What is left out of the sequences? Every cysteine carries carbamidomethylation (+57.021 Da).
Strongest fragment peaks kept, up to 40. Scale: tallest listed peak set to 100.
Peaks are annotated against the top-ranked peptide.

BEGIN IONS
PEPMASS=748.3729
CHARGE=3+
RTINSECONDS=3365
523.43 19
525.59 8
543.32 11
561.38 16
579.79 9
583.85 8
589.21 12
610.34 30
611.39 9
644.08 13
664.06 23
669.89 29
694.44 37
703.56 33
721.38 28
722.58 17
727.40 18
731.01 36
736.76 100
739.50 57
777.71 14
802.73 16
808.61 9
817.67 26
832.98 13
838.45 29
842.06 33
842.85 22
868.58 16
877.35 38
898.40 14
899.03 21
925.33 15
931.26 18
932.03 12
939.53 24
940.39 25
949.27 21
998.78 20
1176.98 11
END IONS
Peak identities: y5+ 523.43, y6+ +S 610.34, y7+ +E 739.50, y8+ +V 838.45, y9+ +T 939.53, y11++ +VQ 583.85, y12++ +C 664.06, y14++ +KV 777.71, y15++ +E 842.06, y16++ +L 898.40, y17++ +T 949.27, b5+ 561.38, b10++ 589.21, b12++ +QT 703.56, b14++ +VE 817.67, b17++ +SGA 925.33, b18++ +M(+15.99) 998.78, y7-H2O+ 721.38, b5-H2O+ 543.32, b11-H2O++ 644.08, b12-H2O++ 694.44, b14-H2O++ 808.61, y6+ isotope 611.39, y7-H2O+ isotope 722.58
Top hit: FAQTLEKVCVQTVESGAM(+15.99)TK (0.99)
Formula: C95H159N25O33S2; Mass error: -0.2 ppm; Share of listed intensity explained: 57%; Bonds covered: 14 of 19; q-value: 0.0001; Stretches of unproven order: F1-Q3, K7-V8, G16-A17, T19-K20

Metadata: enzyme=trypsin. Expect fragment mass errors of up to 0.5 m/z.